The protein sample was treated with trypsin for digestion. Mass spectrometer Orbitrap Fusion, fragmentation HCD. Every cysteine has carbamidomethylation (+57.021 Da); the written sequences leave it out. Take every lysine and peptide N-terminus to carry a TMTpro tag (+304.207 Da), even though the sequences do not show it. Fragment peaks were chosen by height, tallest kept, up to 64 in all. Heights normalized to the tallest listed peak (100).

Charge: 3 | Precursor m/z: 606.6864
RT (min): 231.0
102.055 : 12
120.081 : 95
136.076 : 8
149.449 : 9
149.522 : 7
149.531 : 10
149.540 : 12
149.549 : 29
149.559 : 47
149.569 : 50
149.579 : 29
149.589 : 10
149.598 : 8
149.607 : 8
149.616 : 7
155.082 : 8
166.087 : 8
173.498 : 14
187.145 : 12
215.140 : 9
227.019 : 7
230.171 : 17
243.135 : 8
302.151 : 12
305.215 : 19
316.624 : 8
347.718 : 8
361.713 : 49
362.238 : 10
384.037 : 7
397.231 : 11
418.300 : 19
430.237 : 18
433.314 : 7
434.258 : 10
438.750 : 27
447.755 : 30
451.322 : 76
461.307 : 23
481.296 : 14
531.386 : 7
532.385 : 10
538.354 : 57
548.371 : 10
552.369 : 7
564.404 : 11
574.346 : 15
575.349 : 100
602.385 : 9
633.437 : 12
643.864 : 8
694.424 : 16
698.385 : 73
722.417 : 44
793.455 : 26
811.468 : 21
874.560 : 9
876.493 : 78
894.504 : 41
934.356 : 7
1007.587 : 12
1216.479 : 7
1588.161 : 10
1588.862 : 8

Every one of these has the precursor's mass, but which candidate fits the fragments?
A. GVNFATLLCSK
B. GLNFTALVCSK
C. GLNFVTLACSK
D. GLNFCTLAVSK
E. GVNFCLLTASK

Answer: A

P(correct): 99%
Ions assigned: y1 (451.32); y2 (538.35); y3 (698.39); y4 (811.47); b1 (362.24); b2 (461.31); b3 (575.35); b4 (722.42); b5 (793.46); b6 (894.50); b7 (1007.59); y4-H2O++ (397.23); b6-H2O (876.49); a2 (433.31); a4 (694.42); int(TL-CO) (187.15); int(TL) (215.14); imm(F) (120.08); intact tag (305.22)